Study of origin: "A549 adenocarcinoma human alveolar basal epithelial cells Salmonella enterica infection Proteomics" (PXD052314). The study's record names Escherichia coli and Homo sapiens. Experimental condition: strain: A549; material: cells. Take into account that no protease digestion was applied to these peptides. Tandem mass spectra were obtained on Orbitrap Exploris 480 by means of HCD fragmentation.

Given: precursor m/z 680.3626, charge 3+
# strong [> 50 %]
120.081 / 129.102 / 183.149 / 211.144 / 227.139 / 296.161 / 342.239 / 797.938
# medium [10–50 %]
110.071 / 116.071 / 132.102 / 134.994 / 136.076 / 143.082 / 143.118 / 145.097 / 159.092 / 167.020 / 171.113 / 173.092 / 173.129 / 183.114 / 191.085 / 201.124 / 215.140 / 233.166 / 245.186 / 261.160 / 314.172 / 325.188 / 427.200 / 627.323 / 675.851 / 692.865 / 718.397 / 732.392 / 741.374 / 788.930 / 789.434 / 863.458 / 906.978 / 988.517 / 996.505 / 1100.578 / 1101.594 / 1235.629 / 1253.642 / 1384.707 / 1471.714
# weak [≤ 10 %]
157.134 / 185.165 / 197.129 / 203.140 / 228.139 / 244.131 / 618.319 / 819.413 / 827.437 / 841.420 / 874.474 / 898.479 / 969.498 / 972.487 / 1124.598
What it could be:
* (ac)-ALSMPLNGLKEEDKEPLI (prob. 99%)
Chemical formula: C90H151N21O30S
Calculated mass: 2038.0656 Da
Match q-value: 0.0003
From protein: Chloride intracellular channel protein 4 (CLIC4, Q9Y696)
Position in protein: 2-19
Taxon: Homo sapiens
Measured neutral mass: 2038.066 Da
Fragment ions:
ion	m/z
y1	132.102
b2	227.139
y2	245.186
b3-H2O	296.161
b3	314.172
internal PLN	325.188
y3	342.239
b4-H2O	427.200
y12++	692.865
y14-H2O++	788.930
y14-H2O++ isotope	789.434
y14++	797.938
y15++	863.458
y16++	906.978
y8	972.487
y9	1100.578